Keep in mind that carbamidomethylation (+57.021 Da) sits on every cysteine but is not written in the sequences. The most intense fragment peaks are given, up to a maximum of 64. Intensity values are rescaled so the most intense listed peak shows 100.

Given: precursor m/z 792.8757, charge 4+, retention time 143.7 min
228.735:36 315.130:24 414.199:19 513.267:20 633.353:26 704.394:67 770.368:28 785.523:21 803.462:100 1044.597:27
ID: AGADVVDAAVDSMSGMTSQPSM[+15.9949]GAIVASLQGTK (prob. 40%) / AGADVVDAAVDSM[+15.9949]SGMTSQPSMGAIVASLQGTK (prob. 25%) / AGADVVDAAVDSMSGM[+15.9949]TSQPSMGAIVASLQGTK (prob. 25%)
Species: Caenorhabditis elegans
Fragment assignments (top candidate): 633.353 [y6] | 704.394 [y7 +A] | 803.462 [y8 +V] | 1044.597 [y11 +GAI] | 315.130 [b4] | 414.199 [b5 +V] | 513.267 [b6 +V] | 770.368 [b9 +DAA]

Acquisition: Organism: Caenorhabditis elegans. Sample conditions: material: whole animals, neuronal proteins labelled by TurboID; genotype: pkc-1(nj3) loss of function; pan-neuronal TurboID; time: young adult; extract: streptavidin-enriched proteins, total peptides. Protease: trypsin. Fragmentation by HCD; spectra measured on Q Exactive HF.